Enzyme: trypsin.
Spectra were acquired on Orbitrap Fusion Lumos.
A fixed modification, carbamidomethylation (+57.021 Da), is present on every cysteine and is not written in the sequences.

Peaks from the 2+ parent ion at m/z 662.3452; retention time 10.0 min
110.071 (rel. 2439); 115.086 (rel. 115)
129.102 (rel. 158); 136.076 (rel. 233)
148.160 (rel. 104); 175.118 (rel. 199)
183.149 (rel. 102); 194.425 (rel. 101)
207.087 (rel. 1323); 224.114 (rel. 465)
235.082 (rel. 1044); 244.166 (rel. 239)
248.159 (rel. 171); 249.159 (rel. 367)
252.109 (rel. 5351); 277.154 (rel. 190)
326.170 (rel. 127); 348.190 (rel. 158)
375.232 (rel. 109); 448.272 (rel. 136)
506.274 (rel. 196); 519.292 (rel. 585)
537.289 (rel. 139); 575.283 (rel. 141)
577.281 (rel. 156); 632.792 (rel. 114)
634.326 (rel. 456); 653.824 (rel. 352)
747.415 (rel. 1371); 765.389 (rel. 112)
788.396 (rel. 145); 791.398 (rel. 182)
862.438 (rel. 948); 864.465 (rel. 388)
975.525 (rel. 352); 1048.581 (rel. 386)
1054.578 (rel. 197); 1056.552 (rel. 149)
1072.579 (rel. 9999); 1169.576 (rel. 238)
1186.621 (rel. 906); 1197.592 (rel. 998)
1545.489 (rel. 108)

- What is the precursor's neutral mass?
  That works out to 1322.676 Da: (m/z − 1.00728) × 2.

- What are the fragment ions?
  175.12 [y1 +R], 375.23 [y3 +LS], 506.27 [y4 +M], 634.33 [y5 +Q], 747.42 [y6 +I], 862.44 [y7 +D], 975.53 [y8 +L], 1072.58 [y9 +P], 1186.62 [y10 +N], 252.11 [b2 +HN], 575.28 [b10^2], 235.08 [b2-NH3], 224.11 [a2], 653.82 [p-NH3^2], 326.17 [internal PLD], 110.07 [Imm-H]

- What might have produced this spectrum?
  1. HNPLDIQMLSR - 0.99

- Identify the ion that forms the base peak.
  mz=1072.579; ion=y9; description=the last 9 residues (PLDIQMLSR), charge 1+

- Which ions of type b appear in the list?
  b2 and b10.